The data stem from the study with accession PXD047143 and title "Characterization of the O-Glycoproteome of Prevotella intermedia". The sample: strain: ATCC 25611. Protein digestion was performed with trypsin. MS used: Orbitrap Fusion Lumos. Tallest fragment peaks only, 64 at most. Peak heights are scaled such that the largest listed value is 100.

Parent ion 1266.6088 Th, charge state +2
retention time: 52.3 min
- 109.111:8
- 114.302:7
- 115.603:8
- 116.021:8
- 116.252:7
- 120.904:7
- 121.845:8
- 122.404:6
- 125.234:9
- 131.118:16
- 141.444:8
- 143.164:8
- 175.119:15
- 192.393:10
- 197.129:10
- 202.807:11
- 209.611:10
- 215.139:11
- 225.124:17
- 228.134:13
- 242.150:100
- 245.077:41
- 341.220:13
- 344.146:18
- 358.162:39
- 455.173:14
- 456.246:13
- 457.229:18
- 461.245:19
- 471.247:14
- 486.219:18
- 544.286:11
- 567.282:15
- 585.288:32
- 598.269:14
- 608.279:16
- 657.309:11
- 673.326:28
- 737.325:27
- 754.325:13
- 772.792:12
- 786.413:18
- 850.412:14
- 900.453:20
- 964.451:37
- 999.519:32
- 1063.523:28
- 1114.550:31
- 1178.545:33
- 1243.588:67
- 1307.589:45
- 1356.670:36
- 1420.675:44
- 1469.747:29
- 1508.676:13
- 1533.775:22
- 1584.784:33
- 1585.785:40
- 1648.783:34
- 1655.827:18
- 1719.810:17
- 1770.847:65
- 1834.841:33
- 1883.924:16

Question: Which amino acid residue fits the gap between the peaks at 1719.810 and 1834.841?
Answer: The match is aspartate (D): gap 115.031, residue mass 115.027.

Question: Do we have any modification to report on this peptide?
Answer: Modified: yes (oxidation on M18).

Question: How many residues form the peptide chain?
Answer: The peptide is 22 residues long.

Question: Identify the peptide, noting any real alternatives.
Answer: LQVDELDADLIEDVNIEM[Oxidation]SQAR, probability 0.99

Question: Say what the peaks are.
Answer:
175.119: y1
225.124: b2-17
228.134: QV internal
242.150: b2
245.077: DE internal
341.220: b3
344.146: VDE internal
358.162: DEL internal
456.246: b4
457.229: VDEL internal
461.245: y4
471.247: DLIE internal
544.286: y5-64
567.282: b5-18
585.288: b5
608.279: y5
673.326: y6-64
737.325: y6
786.413: y7-64
850.412: y7
900.453: y8-64
964.451: y8
999.519: y9-64
1063.523: y9
1114.550: y10-64
1178.545: y10
1243.588: y11-64
1307.589: y11
1356.670: y12-64
1420.675: y12
1533.775: y13
1584.784: y14-64
1585.785: y14-64 iso1
1648.783: y14
1655.827: y15-64
1719.810: y15
1770.847: y16-64
1834.841: y16
1883.924: y17-64

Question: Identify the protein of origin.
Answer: Magnesium transporter CorA (CTI16_01820, A0A3R8N5C1), residues 199 to 220; number of other genes with the same peptide: 4.

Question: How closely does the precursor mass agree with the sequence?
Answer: That is an error of -1.2 ppm, since the calculated m/z is 1266.6103.

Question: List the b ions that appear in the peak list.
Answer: b2, b3, b4 and b5.

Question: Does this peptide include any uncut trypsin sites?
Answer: Zero.